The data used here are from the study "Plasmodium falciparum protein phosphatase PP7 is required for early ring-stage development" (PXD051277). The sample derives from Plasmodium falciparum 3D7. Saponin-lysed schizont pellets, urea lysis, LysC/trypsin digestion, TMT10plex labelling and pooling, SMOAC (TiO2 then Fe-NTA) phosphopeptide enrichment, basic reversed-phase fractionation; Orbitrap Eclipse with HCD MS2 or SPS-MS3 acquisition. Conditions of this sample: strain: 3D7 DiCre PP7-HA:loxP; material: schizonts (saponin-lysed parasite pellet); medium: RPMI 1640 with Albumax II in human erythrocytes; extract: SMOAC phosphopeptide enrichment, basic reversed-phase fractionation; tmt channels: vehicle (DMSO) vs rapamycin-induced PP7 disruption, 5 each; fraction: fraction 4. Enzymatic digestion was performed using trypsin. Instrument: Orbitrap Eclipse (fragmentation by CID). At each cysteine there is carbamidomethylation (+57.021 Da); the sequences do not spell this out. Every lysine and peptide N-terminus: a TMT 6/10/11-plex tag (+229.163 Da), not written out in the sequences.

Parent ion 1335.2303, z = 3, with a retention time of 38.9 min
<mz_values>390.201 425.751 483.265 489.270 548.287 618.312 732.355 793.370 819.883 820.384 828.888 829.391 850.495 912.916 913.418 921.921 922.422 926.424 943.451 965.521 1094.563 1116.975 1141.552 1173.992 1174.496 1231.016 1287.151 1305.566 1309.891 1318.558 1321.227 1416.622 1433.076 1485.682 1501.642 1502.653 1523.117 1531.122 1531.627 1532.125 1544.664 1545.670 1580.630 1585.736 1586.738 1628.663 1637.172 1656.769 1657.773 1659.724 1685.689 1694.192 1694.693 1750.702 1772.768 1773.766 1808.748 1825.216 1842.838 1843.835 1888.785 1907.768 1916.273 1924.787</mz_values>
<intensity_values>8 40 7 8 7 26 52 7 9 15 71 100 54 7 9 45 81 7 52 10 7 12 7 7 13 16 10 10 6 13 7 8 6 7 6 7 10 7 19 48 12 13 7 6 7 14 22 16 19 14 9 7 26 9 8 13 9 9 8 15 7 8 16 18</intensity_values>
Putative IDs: {"CVENPNPTCNENNGGCDADATCTEEDSGSSRK": 0.90}
Modified residues: only the fixed ones | Elemental formula: C148[13C]8H249N47[15N]2O66S4 | Mass error: -0.9 ppm | Bond coverage: 14 of 31 | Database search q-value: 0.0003 | Source protein: Merozoite surface protein 1 (MSP1, Q8I0U8) | Neutral mass: 4002.669 Da | Stretches of unproven order: P5-N6, P7-T8, C9-E11, G14-D17, A18-D19, T21-E24, S27-K32
Peak identities: y6 = 850.495; y6²⁺ = 425.751; y7 = 965.521; y7²⁺ = 483.265; y8 = 1094.563; y12 = 1585.736; y12²⁺ = 793.370; y13 = 1656.769; y13²⁺ = 828.888; y15 = 1842.838; y15²⁺ = 921.921; y26²⁺ = 1531.122; b1 = 390.201; b2 = 489.270; b3 = 618.312; b4 = 732.355; b6 = 943.451; b8 = 1141.552; b11 = 1544.664; b13 = 1772.768; y13-H2O²⁺ = 819.883; y15-H2O²⁺ = 912.916; b6-NH3 = 926.424; y13-H2O²⁺+i = 820.384; y13²⁺+i = 829.391; y15-H2O²⁺+i = 913.418; y15²⁺+i = 922.422; y26²⁺+i = 1531.627; y26²⁺+2i = 1532.125; b11+i = 1545.670; y12+i = 1586.738; y13+i = 1657.773; b13+i = 1773.766; y15+i = 1843.835